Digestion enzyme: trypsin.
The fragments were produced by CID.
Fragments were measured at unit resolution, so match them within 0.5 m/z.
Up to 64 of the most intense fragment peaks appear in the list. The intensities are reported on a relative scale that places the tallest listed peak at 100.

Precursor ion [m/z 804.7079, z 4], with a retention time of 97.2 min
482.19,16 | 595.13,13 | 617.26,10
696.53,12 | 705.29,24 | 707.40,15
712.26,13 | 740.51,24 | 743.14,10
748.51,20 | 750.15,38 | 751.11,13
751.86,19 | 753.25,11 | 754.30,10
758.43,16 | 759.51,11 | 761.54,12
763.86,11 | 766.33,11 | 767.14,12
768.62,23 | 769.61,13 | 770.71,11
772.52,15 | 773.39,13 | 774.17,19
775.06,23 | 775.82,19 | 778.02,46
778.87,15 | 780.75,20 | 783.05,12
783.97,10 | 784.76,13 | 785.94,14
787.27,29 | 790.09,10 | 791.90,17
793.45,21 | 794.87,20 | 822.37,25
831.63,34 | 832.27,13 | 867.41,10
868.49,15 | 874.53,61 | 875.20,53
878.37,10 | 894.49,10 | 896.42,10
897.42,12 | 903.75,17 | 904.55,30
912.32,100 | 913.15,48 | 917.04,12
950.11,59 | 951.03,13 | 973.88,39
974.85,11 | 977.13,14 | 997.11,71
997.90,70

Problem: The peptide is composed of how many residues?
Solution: 32 residues.

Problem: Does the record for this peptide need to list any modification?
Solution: Modifications to report: none.

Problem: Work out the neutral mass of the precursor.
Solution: 3214.802 Da, the result of (m/z minus 1.00728) times 4.

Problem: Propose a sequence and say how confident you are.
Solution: LLAALLEDEGGNGRPLLQAAKGLAGAVSELLR
Confidence: 0.98

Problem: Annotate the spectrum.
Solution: 482.19 (b5) | 617.26 (y5) | 750.15 (y23+++) | 831.63 (y25+++) | 874.53 (y26+++) | 912.32 (y27+++) | 950.11 (y28+++) | 973.88 (y29+++)

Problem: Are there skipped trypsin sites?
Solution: 1, on the C-terminal side of K21.

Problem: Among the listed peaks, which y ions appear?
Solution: y5, y23, y25, y26, y27, y28 and y29.

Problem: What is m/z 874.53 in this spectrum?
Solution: At m/z 874.53: y26+++, corresponding to the last 26 residues (EDEGGNGRPLLQAAKGLAGAVSELLR), charge 3+.